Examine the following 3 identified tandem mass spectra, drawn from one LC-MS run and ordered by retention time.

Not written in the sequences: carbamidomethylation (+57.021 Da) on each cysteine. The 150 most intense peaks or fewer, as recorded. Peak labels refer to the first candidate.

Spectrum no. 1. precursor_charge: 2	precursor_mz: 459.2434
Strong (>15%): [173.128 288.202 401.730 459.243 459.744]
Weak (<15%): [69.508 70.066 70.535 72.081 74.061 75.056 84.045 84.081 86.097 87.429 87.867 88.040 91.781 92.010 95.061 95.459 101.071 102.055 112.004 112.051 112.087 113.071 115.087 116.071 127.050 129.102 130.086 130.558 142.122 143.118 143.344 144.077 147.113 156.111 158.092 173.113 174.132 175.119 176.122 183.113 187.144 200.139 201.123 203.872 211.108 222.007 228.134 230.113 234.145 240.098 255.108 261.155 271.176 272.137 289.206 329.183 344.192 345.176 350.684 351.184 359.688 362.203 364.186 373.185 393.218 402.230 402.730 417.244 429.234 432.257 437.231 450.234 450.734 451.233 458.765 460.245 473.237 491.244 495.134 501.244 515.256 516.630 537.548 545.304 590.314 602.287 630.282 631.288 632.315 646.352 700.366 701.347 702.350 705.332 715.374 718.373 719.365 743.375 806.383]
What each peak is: y1 at 175.12, y2 at 288.20, y3 at 417.24, y4 at 545.30, y5 at 646.35, y6(2+) at 401.73, b2 at 272.14, b3 at 373.19, b4 at 501.24, b5 at 630.28, b6 at 743.38, y1-NH3 at 158.09, y2-NH3 at 271.18, y6-NH3(2+) at 393.22, b2-NH3 at 255.11, a1 at 88.04, a5 at 602.29, a6 at 715.37, precursor-H2O(2+) at 450.23, precursor-NH3(2+) at 450.73, precursor(2+) at 459.24, internal-RTQE at 515.26, immonium T at 74.06, immonium E-H2O at 84.05, immonium L/I at 86.10, immonium Q at 101.07, immonium E at 102.06, immonium R-NH3 at 112.09, y1 isotope at 176.12, y2 isotope at 289.21, y6(2+) isotope at 402.23, y6(2+) 2nd isotope at 402.73, precursor-NH3(2+) isotope at 451.23, precursor(2+) isotope at 459.74, precursor(2+) 2nd isotope at 460.25, b5 isotope at 631.29
Candidate sequences:
#1 DRTQELR [very strong, 99%]
Likely interfering peptide: TVQVEQSK/2 at m/z 459.75, with y1 at 147.11, b2 at 201.12, y2 at 234.15, b3 at 329.18, y3 at 362.20, y4 at 491.24, y5 at 590.31, y6 at 718.37

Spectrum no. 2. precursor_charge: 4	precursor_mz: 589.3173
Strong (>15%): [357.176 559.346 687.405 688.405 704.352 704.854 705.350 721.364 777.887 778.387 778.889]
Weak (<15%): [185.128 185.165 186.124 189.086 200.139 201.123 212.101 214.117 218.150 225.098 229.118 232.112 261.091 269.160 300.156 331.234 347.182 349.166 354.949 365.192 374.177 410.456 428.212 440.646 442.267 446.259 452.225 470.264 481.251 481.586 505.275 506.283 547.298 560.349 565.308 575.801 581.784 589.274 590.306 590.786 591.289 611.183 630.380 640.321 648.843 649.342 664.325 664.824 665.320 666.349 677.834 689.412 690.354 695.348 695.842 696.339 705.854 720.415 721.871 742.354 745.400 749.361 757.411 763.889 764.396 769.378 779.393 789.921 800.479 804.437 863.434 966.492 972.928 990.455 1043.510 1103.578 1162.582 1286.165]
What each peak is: y2 at 218.15, y3 at 331.23, y4 at 446.26, y5 at 559.35, y6 at 630.38, y7 at 687.41, y8 at 800.48, y13(2+) at 745.40, b3 at 365.19, b4 at 452.23, b5 at 565.31, b6 at 666.35, b10(2+) at 575.80, b11(2+) at 640.32, b12(2+) at 704.35, b13(2+) at 777.89, y2-NH3 at 201.12, b3-H2O at 347.18, b5-H2O at 547.30, b12-H2O(2+) at 695.35, b12-NH3(2+) at 695.84, b13-NH3(2+) at 769.38, a2 at 200.14, internal-AL at 185.13, internal-HS at 225.10, internal-LD at 229.12, internal-ALD at 300.16, internal-GALD at 357.18, y5 isotope at 560.35, y7 isotope at 688.41, y7 2nd isotope at 689.41, b12-NH3(2+) isotope at 696.34, b12(2+) isotope at 704.85, b12(2+) 2nd isotope at 705.35, b12(2+) 3rd isotope at 705.85, b13(2+) isotope at 778.39, b13(2+) 2nd isotope at 778.89, b13(2+) 3rd isotope at 779.39
Candidate sequences:
#1 NIHSLTAQEREQFLGALDLAK [very strong, 99%]

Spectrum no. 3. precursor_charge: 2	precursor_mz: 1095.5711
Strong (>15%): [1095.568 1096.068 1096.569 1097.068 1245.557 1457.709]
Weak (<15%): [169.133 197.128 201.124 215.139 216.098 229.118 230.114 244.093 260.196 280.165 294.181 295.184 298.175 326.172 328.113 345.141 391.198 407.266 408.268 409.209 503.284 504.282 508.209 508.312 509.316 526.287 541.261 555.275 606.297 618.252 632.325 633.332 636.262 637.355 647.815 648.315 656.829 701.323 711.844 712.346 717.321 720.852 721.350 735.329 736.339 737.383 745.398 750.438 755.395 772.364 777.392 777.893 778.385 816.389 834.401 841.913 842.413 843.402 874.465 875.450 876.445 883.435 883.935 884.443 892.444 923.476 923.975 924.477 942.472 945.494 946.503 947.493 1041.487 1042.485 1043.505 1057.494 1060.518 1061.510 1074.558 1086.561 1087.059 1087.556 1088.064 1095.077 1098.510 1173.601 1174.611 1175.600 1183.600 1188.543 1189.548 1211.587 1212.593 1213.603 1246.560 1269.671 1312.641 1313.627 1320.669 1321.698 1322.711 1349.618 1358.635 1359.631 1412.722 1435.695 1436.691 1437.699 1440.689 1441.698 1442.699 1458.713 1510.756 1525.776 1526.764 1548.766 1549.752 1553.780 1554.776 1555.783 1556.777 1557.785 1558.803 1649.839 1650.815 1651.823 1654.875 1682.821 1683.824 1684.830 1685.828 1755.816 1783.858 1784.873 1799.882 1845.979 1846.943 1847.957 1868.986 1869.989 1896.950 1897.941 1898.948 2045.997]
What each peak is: y2 at 294.18, y3 at 407.27, y4 at 508.31, y5 at 637.36, y6 at 750.44, b2 at 229.12, b5 at 633.33, b8 at 1041.49, b9 at 1098.51, b10 at 1211.59, b10(2+) at 606.30, b11 at 1312.64, b11(2+) at 656.83, b12 at 1440.69, b12(2+) at 720.85, b13 at 1553.78, b13(2+) at 777.39, b14 at 1682.82, b14(2+) at 841.91, b15 at 1783.86, b15(2+) at 892.44, b16 at 1896.95, b11-H2O(2+) at 647.82, b12-H2O(2+) at 711.84, b15-H2O(2+) at 883.44, a2 at 201.12, a10 at 1183.60, a13 at 1525.78, precursor-H2O(2+) at 1086.56, precursor-NH3(2+) at 1087.06, precursor(2+) at 1095.57, y2 isotope at 295.18, y3 isotope at 408.27, y4 isotope at 509.32, b11-H2O(2+) isotope at 648.32, b12-H2O(2+) isotope at 712.35, b12(2+) isotope at 721.35, b13(2+) isotope at 777.89, b14(2+) isotope at 842.41, b15-H2O(2+) isotope at 883.94, b15-H2O(2+) 2nd isotope at 884.44, b8 isotope at 1042.49, precursor-NH3(2+) isotope at 1087.56, precursor-NH3(2+) 2nd isotope at 1088.06, precursor(2+) isotope at 1096.07, precursor(2+) 2nd isotope at 1096.57, precursor(2+) 3rd isotope at 1097.07, b10 isotope at 1212.59, b10 2nd isotope at 1213.60, b12 isotope at 1441.70, b12 2nd isotope at 1442.70, b13 isotope at 1554.78, b13 2nd isotope at 1555.78, b14 isotope at 1683.82, b15 isotope at 1784.87, b16 isotope at 1897.94, b16 2nd isotope at 1898.95
Candidate sequences:
#1 EVFTRFCTGLTQIETLFK [very strong, 99%]
Likely interfering peptide: AGYTDQVVIGMDVAASEFYR/2 at m/z 1096.52, with b6 at 636.26, y5 at 701.32, b7 at 735.33, y6 at 772.36, b8 at 834.40, y7 at 843.40, y8 at 942.47, y9 at 1057.49, y11 at 1245.56, y12 at 1358.64, y13 at 1457.71, y14 at 1556.78, y15 at 1684.83

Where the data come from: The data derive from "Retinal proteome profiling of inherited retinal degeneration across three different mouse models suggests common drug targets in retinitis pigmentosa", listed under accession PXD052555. The sample comes from Mus musculus. The sample: material: retina; genotype: Pde6b rd10 homozygous; health: retinitis pigmentosa model; time: postnatal day 38; setting: dark rearing to postnatal day 28, then cyclic light rearing for 9 days; sex: male. The sample was digested using trypsin. Acquisition: HCD on Q Exactive.